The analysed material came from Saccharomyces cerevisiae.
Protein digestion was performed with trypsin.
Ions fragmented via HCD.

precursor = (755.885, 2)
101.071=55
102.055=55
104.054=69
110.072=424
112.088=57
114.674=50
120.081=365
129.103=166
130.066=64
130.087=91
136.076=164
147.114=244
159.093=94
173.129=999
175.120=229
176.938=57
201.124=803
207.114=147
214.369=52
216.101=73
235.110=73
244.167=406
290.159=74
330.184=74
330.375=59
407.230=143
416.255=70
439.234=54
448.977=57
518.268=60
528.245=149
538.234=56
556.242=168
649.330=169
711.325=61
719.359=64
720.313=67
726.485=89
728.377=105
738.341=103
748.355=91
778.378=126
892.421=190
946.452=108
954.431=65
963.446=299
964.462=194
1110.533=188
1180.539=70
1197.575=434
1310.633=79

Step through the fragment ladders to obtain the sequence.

The neutral mass calculated from the precursor m/z 755.885 and charge 2+ is 1509.755 Da.

The y ladder begins at 19.018 (water plus a proton) and is read from the C-terminus:
y1 147.114: +128.096 = K
y2 244.167: +97.053 = P
y3 407.230: +163.063 = Y
y5 649.330: +242.100 = a gap consistent with N + Q
y6 778.378: +129.048 = E
y7 892.421: +114.043 = N
y8 963.446: +71.025 = A
y9 1110.533: +147.087 = F
y10 1197.575: +87.042 = S
Whole peptide (MH+) minus the last y ion: 313.19 = an unassigned stretch

These singly charged ions give only part of the sequence: [313.19 Da]SFANE[242.100 Da]YPK.

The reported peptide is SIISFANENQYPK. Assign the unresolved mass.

- SII: calculated 313.200, observed 313.19
- NQ: calculated 242.102, observed 242.100
Total: 1509.746 Da calculated, 1509.755 Da from the precursor.

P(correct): 0.99
Matched peaks: 101.071 immonium Q | 102.055 immonium E | 120.081 immonium F | 129.103 y1-H2O | 130.087 y1-NH3 | 136.076 immonium Y | 147.114 y1 | 173.129 a2 | 201.124 b2 | 207.114 int(SF-CO) | 235.110 int(SF) | 244.167 y2 | 407.230 y3 | 518.268 y4-NH3 | 649.330 y5 | 778.378 y6 | 892.421 y7 | 963.446 y8 | 1110.533 y9 | 1180.539 y10-NH3 | 1197.575 y10 | 1310.633 y11